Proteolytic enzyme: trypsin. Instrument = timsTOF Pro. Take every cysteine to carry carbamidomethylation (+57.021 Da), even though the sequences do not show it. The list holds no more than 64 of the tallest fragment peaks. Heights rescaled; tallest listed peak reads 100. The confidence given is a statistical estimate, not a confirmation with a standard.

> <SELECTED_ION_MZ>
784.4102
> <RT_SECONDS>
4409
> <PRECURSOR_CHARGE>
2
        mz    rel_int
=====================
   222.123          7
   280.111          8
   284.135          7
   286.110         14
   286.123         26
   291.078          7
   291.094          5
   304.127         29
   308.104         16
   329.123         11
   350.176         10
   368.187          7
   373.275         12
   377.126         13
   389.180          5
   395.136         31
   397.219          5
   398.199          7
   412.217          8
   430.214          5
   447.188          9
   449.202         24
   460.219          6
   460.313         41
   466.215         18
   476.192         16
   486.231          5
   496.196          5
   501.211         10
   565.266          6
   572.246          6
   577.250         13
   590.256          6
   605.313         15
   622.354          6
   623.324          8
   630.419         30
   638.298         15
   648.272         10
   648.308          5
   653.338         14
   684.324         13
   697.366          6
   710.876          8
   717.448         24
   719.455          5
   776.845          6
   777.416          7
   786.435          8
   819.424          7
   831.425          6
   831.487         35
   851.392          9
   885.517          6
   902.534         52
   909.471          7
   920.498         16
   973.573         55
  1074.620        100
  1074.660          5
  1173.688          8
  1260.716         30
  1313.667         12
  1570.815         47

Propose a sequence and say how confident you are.
- FCSVTAANSGLSILK (confident)

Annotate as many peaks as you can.
373.275 [y3 +ILK], 460.313 [y4 +S], 630.419 [y6 +GL], 717.448 [y7 +S], 831.487 [y8 +N], 902.534 [y9 +A], 973.573 [y10 +A], 1074.620 [y11 +T], 1173.688 [y12 +V], 1260.716 [y13 +S], 710.876 [y14++ +C], 308.104 [b2 +FC], 395.136 [b3 +S], 885.517 [y9-NH3], 622.354 [y13-NH3++], 377.126 [b3-H2O], 476.192 [b4-H2O], 577.250 [b5-H2O], 648.272 [b6-H2O], 280.111 [a2]

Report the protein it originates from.
Uncharacterized membrane protein C365.16 (SPBC365.16, Q9Y7X4), residues 121 to 135.

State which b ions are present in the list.
b2 and b3.

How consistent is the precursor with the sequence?
theoretical_mz=784.4111; error=-1.1 ppm.

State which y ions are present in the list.
y3, y4, y6, y7, y8, y9, y10, y11, y12, y13 and y14.